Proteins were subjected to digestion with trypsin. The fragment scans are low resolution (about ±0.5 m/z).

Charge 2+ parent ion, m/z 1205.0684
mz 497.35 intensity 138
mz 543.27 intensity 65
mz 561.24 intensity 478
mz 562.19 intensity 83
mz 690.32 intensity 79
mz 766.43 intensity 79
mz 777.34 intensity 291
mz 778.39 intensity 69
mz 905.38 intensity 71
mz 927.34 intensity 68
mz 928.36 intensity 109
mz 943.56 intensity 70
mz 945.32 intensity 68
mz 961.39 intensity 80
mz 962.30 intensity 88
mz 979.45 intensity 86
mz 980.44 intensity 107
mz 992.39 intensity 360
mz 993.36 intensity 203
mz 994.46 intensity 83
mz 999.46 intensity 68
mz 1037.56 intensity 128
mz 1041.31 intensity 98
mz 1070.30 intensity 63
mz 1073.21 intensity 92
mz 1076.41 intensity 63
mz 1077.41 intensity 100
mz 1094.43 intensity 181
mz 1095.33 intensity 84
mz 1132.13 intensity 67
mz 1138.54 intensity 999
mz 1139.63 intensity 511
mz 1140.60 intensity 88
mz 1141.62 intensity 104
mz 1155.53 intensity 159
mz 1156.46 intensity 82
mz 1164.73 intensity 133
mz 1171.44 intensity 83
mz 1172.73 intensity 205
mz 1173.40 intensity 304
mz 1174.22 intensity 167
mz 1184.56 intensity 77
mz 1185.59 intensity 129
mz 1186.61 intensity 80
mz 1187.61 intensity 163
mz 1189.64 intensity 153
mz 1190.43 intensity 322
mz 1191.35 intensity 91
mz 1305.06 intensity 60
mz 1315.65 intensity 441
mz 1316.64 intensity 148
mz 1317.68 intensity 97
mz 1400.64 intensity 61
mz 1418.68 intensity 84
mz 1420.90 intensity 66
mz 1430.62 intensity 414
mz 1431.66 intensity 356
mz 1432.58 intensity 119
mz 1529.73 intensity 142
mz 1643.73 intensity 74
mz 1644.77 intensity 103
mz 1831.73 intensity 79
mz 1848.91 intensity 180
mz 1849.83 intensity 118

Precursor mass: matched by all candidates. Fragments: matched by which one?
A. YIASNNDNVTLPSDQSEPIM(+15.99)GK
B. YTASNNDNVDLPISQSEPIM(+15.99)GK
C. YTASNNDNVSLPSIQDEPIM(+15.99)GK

Select B (YTASNNDNVDLPISQSEPIM(+15.99)GK).

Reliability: firm, 99%
Interpreted peaks:
| m/z | ion |
|---|---|
| 561.24 | y5 |
| 1315.65 | y12 |
| 1430.62 | y13 |
| 992.39 | y9 |
| 1431.66 | y13 13C |
| 1190.43 | b11-NH3 |
| 777.34 | y7 |
| 993.36 | y9 13C |
| 1094.43 | b10 |
| 1848.91 | b17 |
| 1316.64 | y12 13C |
| 1529.73 | y14 |
| 1185.59 | y11-NH3 |
| 1037.56 | y19++ |
| 1849.83 | b17 13C |
| 1077.41 | b10-NH3 |
| 1073.21 | y20++ |
| 1191.35 | b11-NH3 13C |
| 962.30 | b9-NH3 |
| 979.45 | b9 |
| 1095.33 | b10 13C |
| 562.19 | y5 13C |
| 961.39 | b9-H2O |
| 1186.61 | y11-NH3 13C |
| 690.32 | y6 |
| 766.43 | b7 |
| 1831.73 | b17-NH3 |
| 1184.56 | y11-H2O |
| 1643.73 | y15 |
| 905.38 | y8 |
| 778.39 | y7 13C |
| 543.27 | y5-H2O |
| 1076.41 | b10-H2O |
| 1400.64 | b13-NH3 |